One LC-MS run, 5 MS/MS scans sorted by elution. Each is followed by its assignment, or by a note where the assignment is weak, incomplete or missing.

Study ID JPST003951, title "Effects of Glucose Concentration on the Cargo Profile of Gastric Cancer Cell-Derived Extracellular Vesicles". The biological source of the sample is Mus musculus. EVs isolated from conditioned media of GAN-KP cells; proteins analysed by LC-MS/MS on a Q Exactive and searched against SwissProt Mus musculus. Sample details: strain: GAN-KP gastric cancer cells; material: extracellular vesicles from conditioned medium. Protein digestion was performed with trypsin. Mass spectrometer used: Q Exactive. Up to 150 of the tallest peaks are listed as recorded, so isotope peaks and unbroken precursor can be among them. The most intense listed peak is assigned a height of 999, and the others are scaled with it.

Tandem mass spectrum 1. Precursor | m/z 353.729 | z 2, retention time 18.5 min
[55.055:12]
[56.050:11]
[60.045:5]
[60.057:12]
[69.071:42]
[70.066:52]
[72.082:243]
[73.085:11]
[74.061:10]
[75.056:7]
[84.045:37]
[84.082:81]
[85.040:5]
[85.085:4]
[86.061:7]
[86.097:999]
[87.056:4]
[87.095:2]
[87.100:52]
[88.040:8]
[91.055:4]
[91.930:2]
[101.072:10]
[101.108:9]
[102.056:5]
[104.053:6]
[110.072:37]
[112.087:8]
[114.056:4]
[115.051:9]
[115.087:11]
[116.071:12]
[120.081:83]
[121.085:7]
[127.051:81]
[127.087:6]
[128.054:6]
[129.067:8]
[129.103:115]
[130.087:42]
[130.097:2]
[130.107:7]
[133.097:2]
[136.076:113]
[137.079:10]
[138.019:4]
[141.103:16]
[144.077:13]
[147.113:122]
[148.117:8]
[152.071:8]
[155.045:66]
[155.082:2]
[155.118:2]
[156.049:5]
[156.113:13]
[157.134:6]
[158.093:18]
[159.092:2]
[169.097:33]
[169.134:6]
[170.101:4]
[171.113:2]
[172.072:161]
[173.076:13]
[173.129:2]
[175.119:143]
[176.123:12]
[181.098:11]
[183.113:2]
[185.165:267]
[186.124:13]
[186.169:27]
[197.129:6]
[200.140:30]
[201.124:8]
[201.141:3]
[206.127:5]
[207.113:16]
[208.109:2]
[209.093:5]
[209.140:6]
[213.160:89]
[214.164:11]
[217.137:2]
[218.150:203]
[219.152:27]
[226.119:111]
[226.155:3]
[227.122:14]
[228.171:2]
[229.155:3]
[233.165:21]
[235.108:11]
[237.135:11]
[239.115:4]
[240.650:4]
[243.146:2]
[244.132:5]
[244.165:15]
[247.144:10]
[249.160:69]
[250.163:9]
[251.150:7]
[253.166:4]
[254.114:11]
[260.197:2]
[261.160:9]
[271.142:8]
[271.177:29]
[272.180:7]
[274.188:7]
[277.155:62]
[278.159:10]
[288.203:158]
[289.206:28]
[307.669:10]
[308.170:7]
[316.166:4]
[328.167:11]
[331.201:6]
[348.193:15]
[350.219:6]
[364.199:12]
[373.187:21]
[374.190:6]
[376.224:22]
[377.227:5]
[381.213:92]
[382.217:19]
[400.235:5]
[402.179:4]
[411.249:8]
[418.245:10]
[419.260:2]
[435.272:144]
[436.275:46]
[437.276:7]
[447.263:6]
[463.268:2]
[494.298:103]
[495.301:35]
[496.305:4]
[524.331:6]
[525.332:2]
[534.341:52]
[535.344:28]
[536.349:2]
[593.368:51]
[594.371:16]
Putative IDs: unidentified

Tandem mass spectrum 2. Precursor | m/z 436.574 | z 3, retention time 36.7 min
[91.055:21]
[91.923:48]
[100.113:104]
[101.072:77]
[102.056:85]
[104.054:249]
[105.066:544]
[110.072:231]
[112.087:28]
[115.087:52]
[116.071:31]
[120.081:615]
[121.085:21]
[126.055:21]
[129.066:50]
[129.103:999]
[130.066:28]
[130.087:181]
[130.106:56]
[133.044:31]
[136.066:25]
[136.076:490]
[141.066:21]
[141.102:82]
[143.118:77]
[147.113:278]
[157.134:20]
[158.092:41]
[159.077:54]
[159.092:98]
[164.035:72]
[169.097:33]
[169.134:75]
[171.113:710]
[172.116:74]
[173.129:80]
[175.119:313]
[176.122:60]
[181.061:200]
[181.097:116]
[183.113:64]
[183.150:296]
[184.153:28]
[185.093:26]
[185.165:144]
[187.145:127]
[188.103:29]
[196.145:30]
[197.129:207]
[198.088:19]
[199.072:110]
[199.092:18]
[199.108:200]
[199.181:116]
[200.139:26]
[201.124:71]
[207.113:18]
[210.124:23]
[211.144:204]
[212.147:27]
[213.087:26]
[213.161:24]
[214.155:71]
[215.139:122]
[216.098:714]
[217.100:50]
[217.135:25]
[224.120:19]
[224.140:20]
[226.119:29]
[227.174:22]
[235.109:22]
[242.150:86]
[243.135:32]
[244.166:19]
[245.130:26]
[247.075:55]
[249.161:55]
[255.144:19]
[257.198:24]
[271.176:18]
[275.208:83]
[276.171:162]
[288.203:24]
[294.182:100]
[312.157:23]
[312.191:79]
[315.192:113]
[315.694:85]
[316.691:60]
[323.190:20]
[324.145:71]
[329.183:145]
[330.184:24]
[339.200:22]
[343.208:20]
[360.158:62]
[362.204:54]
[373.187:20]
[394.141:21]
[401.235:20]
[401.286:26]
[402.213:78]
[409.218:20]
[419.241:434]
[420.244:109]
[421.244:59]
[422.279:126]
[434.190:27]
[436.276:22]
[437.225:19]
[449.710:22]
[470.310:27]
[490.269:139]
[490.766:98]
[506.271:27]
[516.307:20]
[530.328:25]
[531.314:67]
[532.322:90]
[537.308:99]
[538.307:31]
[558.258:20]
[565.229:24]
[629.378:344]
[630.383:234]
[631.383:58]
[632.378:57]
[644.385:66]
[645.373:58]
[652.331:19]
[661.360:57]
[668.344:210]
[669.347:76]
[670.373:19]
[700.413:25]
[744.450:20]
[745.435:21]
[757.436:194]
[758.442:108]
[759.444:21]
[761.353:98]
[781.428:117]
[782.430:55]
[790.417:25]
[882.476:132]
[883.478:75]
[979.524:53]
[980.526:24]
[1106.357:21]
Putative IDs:
* KC(cam)IYNPLPFR 0.35
Peak labels:
- 175.119: y(1)
- 419.241: y(3)
- 210.124: y(3)++
- 532.322: y(4)
- 629.378: y(5)
- 315.192: y(5)++
- 402.213: b(3)
- 158.092: y(1)-NH3
- 136.066: b(2)-H2O++
- 112.087: R-NH3 immonium
- 120.081: F immonium
- 133.044: C(cam) immonium
- 136.076: Y immonium
- 121.085: F immonium 13C
- 176.122: y(1) 13C
- 315.694: y(5)++ 13C
- 420.244: y(3) 13C
- 421.244: y(3) 13C2
- 630.383: y(5) 13C
- 631.383: y(5) 13C2

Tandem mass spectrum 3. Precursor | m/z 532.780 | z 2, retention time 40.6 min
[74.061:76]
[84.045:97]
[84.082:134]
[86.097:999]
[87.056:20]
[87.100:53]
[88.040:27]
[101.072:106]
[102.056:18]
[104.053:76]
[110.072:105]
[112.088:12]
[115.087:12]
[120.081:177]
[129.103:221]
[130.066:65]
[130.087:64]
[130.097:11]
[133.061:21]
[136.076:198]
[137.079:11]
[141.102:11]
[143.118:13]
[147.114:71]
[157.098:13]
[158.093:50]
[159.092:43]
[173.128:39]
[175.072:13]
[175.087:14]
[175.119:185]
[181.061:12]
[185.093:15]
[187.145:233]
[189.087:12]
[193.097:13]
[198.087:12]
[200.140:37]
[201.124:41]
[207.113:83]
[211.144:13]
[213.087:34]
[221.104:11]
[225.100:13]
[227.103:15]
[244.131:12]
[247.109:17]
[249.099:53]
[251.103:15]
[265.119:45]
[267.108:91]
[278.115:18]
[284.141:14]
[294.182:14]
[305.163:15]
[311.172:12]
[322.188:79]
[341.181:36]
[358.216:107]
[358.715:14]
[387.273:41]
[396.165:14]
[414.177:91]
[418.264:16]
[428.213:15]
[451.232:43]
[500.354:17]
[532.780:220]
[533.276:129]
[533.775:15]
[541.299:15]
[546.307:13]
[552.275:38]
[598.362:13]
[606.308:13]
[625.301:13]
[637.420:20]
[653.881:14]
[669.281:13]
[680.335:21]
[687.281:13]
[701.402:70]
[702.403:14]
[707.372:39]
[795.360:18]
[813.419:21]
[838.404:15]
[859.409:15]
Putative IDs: unknown
Seems to contain ions of: EHFWSIDQTEFR, charge 3, m/z 532.25; its peaks: y(1) 175.119, b(2) 267.108, y(2) 322.188, b(3) 414.177, y(3) 451.232, y(4) 552.275, y(5) 680.335, y(6) 795.360

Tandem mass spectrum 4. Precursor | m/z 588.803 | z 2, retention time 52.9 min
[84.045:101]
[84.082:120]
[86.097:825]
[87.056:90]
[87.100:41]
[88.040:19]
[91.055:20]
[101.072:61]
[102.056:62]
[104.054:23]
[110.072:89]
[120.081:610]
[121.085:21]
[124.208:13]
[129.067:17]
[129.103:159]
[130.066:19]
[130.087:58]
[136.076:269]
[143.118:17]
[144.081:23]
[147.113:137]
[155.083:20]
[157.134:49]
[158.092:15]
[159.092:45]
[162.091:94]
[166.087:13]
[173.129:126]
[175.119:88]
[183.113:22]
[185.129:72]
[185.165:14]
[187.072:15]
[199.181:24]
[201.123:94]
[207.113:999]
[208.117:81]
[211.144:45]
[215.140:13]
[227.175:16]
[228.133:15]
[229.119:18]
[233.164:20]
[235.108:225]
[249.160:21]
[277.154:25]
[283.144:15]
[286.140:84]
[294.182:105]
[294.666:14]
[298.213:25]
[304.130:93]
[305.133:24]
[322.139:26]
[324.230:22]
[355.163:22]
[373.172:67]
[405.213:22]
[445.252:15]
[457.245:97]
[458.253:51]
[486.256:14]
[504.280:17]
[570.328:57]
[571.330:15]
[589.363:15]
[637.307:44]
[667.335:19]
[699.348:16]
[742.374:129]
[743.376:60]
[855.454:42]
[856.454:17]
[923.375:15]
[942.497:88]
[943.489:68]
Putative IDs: unassigned

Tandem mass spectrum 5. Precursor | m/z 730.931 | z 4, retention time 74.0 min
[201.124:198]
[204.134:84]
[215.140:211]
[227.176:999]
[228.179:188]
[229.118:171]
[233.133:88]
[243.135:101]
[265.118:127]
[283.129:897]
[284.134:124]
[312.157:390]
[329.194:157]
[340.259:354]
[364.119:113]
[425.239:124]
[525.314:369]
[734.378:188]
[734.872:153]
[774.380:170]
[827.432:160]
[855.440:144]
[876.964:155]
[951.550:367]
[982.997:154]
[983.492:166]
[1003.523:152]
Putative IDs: unidentified